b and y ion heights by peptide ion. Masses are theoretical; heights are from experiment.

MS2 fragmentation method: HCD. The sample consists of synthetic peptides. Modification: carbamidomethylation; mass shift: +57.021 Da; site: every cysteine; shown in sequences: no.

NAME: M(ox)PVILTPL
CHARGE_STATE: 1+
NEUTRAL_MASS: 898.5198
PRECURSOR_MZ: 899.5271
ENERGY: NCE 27
m/z (Th),int,Annotation
229.155,21,y2
245.095,33,b2
330.202,9,y3
344.164,69,b3
457.248,97,b4
556.370,3,y5
570.332,80,b5
671.380,100,b6
752.492,1,y7
768.432,2,b7

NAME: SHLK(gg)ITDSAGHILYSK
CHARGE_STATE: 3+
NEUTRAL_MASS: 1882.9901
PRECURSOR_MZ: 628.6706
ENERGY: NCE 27
m/z (Th),int,Annotation
147.113,46,y1
225.098,100,b2
234.145,42,y2
338.182,41,b3
380.721,24,y6++
397.208,29,y3
397.730,9,b6++
409.232,16,y7++
444.751,9,y8++
488.267,51,y9++
498.759,9,b8++
510.292,31,y4
534.278,14,b9++
545.780,14,y10++
580.320,21,b4
596.304,17,y11++
631.318,55,b11++
652.846,15,y12++
687.860,39,b12++
693.404,14,b5
744.402,44,b13++
760.435,15,y6
773.915,34,y13++
794.452,11,b6
817.457,45,y7
825.934,33,b14++
830.457,66,y14++
869.450,16,b15++
888.494,19,y8
909.479,23,b7
975.526,18,y9
1090.553,11,y10
1124.569,17,b10
1191.600,21,y11
1304.684,10,y12

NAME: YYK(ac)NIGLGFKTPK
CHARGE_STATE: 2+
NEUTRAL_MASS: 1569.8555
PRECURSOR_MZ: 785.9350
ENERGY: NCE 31
m/z (Th),int,Annotation
147.113,23,y1
244.166,59,y2
327.134,7,b2
345.213,23,y3
473.308,8,y4
497.239,67,b3
611.282,21,b4
622.872,32,y11++
677.398,25,y6
704.403,27,y12++
847.504,100,y8
960.588,30,y9
1074.631,56,y10
1244.736,35,y11
1327.704,11,b11

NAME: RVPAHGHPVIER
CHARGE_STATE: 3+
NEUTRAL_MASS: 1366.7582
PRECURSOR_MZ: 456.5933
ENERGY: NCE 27
m/z (Th),int,Annotation
175.119,9,y1
281.166,7,b5++
307.187,22,y5++
309.677,7,b6++
375.716,9,y6++
378.207,49,b7++
404.227,8,y7++
417.246,8,y3
424.267,5,b4
426.733,2,b8++
472.757,3,y8++
476.267,4,b9++
516.314,6,y4
532.809,4,b10++
556.802,4,y10++
561.326,13,b5
597.331,5,b11++
606.336,5,y11++
613.367,100,y5
618.347,26,b6
750.426,2,y6
755.406,15,b7
807.447,5,y7

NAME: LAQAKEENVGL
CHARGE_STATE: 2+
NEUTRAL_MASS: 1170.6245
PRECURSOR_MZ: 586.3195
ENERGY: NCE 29
m/z (Th),int,Annotation
132.102,24,y1
185.128,33,b2
189.123,81,y2
288.192,14,y3
313.187,22,b3
384.224,12,b4
402.235,2,y4
442.727,24,b8++
492.261,10,b9++
494.259,5,y9++
520.772,7,b10++
641.362,6,b6
770.404,16,b7
788.415,16,y7
859.452,31,y8
884.447,100,b8
983.516,41,b9
987.511,23,y9
1040.537,14,b10
1058.548,13,y10

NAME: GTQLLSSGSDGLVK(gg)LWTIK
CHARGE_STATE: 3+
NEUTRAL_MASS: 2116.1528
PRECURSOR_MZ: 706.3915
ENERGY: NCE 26
m/z (Th),int,Annotation
147.113,10,y1
159.076,6,b2
260.197,7,y2
287.135,19,b3
361.245,9,y3
400.219,23,b4
451.777,4,y6++
501.311,6,y7++
513.303,14,b5
547.324,12,y4
600.335,6,b6
660.408,7,y5
687.367,11,b7
715.904,16,y12++
729.383,4,b14++
759.420,29,y13++
802.936,100,y14++
859.478,65,y15++
902.546,18,y6
916.020,37,y16++
929.489,3,b17++
980.049,6,y17++
986.031,4,b18++
1001.614,13,y7
1171.720,4,y9

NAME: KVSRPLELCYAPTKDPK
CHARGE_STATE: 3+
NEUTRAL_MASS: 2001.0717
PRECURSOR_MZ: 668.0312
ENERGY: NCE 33
m/z (Th),int,Annotation
147.113,13,y1
244.166,100,y2
343.198,1,y6++
359.193,2,y3
405.745,4,b7++
462.287,4,b8++
471.304,5,b4
487.287,2,y4
542.303,10,b9++
588.335,2,y5
623.834,4,b10++
659.353,5,b11++
681.441,1,b6
685.388,20,y6
756.425,6,y7
766.395,3,y13++
810.483,9,b7
879.964,24,b15++
887.961,4,y15++
919.488,5,y8
923.567,6,b8
937.496,3,y16++
1079.519,2,y9
1083.598,3,b9
1246.661,2,b10
1317.698,7,b11

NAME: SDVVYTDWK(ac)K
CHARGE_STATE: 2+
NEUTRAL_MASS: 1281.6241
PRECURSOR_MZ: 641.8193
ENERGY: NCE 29
m/z (Th),int,Annotation
147.113,5,y1
203.066,16,b2
302.135,75,b3
317.218,13,y2
401.203,16,b4
441.721,2,y6++
491.256,1,y7++
503.298,12,y3
564.266,2,b5
618.325,12,y4
665.314,1,b6
719.372,36,y5
882.436,100,y6
981.504,46,y7
1080.572,7,y8

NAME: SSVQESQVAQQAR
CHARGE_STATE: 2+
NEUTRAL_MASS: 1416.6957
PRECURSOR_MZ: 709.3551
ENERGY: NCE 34
m/z (Th),int,Annotation
175.071,12,b2
175.119,20,y1
246.156,13,y2
274.140,7,b3
374.215,22,y3
402.198,6,b4
502.273,29,y4
531.241,7,b5
573.310,78,y5
618.273,4,b6
672.379,49,y6
800.437,32,y7
887.469,100,y8
1016.512,94,y9
1144.571,39,y10
1243.639,6,y11

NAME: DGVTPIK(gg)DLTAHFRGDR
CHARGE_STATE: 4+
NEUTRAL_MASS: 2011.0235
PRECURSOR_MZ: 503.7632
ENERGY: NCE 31
m/z (Th),int,Annotation
173.056,7,b2
175.119,9,y1
272.124,10,b3
325.672,1,y5++
373.172,9,b4
394.202,3,y6++
413.227,1,b7++
429.720,9,y7++
470.225,1,b5
477.248,7,y11+++
480.244,32,y8++
514.943,9,y12+++
536.786,22,y9++
547.294,100,y13+++
574.969,11,b15+++
580.976,52,y14+++
594.299,42,y10++
715.368,35,y11++
771.910,15,y12++
820.437,10,y13++
940.473,1,b8

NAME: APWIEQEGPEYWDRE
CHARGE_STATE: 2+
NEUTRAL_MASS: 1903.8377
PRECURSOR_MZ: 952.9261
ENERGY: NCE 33
m/z (Th),int,Annotation
148.060,1,y1
169.097,42,b2
304.162,45,y2
355.176,94,b3
419.188,13,y3
468.261,23,b4
597.303,15,b5
605.268,20,y4
725.362,6,b6
768.331,26,y5
854.404,8,b7
879.400,2,b14++
897.374,2,y6
911.426,2,b8
917.408,11,y14++
994.427,35,y7
1051.448,100,y8
1137.521,1,b10
1180.491,42,y9
1308.549,45,y10
1437.592,75,y11
1550.676,42,y12
1736.755,15,y13

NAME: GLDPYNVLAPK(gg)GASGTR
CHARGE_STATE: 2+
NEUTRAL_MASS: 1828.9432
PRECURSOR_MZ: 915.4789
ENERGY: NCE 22
m/z (Th),int,Annotation
175.119,3,y1
286.140,2,b3
420.220,3,y4
548.279,7,y6
642.855,3,y12++
660.299,6,b6
759.367,26,b7
772.913,72,y14++
830.426,23,y15++
872.451,23,b8
886.968,5,y16++
887.469,100,y8
943.488,42,b9
958.506,53,y9
1071.591,55,y10
1170.659,12,y11
1282.679,3,b11
1284.702,9,y12